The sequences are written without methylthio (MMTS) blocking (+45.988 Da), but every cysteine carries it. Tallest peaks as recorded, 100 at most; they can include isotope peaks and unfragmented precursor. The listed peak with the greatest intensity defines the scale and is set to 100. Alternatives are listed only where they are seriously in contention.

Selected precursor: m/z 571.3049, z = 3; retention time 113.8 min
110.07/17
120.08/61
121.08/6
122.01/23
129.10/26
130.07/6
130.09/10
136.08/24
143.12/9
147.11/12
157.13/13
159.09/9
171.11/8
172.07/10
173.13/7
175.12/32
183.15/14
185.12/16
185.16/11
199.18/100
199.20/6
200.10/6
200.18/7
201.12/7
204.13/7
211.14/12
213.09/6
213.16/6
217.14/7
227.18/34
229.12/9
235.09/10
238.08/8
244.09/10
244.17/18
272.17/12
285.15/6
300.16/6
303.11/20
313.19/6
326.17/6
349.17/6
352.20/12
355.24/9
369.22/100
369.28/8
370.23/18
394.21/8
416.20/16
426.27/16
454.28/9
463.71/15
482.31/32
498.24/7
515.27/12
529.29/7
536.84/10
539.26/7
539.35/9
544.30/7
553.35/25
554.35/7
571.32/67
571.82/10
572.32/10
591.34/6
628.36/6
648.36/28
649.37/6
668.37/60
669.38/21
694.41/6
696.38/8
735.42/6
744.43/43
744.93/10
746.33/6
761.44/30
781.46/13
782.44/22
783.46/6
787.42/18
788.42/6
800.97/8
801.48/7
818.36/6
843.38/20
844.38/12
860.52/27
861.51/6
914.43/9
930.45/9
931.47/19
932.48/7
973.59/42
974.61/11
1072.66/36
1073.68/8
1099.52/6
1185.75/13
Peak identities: 199.18 is a2; 369.22 is y3; 668.37 is y6; 227.18 is b2; 482.31 is y4; 175.12 is y1; 553.35 is y5; 782.44 is b7; 669.38 is y6 iso1; 370.23 is y3 iso1; 185.12 is y3++; 426.27 is b4; 781.46 is y7; 272.17 is y2; 352.20 is y3-NH3; 930.45 is y8; 355.24 is b3; 539.35 is b5; 554.35 is y5 iso1; 200.18 is a2 iso1; 300.16 is int. LDA; 326.17 is y6-NH3++; 313.19 is int. IQA
Leading candidate: IIQALNECLDALPPR
Estimated confidence: very high, 99%
Chemical formula: C74H126N20O22S2; Monoisotopic mass: 1710.8797 Da; Precursor mass error: +7.7 ppm; Order not fixed by the main ion series: N6-E7
Probably co-isolated: LLGNMIVIVLGHHLGK [z=3] - 147.11 is y1; 204.13 is y2; 454.28 is y4; 648.36 is y6; 761.44 is y7; 860.52 is y8; 973.59 is y9; 1072.66 is y10; 1185.75 is y11

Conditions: Sample organism: Rattus norvegicus. Conditions of this sample: strain: BXH6 recombinant inbred; material: liver; genotype: wild type. Enzyme used for proteolysis: trypsin. Acquisition: HCD on Orbitrap Exploris 480.